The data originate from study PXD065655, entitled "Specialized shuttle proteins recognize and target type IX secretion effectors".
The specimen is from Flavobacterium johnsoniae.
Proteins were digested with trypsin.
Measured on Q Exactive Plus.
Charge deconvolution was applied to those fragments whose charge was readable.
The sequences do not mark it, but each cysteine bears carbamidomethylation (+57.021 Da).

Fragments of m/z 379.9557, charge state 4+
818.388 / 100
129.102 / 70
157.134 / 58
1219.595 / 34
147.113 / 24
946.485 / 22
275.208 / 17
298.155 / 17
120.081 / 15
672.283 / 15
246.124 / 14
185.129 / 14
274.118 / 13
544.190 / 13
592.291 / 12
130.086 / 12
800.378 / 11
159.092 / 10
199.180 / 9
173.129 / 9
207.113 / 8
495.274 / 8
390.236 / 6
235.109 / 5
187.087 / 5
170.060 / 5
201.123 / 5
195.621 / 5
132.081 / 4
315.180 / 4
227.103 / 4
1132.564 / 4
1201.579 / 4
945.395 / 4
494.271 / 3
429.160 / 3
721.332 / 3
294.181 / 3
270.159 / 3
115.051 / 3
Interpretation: ALLSWKPESDDKK [0.99]
PTMs: none
Calculated monoisotopic mass: 1515.7933 Da
Error: +0.3 ppm
Share of listed intensity explained: 84%
Backbone bonds with an ion: 10 of 12
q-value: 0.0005
Neutral mass: 1515.794 Da
Residues the ladder does not order: A1-L2, S9-D10
Peaks accounted for:
m/z 129.10: y1-H2O
m/z 130.09: y1-NH3
m/z 147.11: y1
m/z 157.13: a2
m/z 159.09: W immonium
m/z 173.13: internal LS-CO
m/z 185.13: b2
m/z 195.62: y3++
m/z 201.12: internal LS
m/z 227.10: internal PE
m/z 246.12: internal SW-CO
m/z 274.12: internal SW
m/z 275.21: y2
m/z 315.18: internal WK
m/z 390.24: y3
m/z 429.16: internal PESD
m/z 544.19: internal PESDD
m/z 592.29: y5
m/z 672.28: internal PESDDK
m/z 721.33: y6
m/z 800.38: y7-H2O
m/z 818.39: y7
m/z 946.49: y8
m/z 1132.56: y9
m/z 1201.58: y10-H2O
m/z 1219.60: y10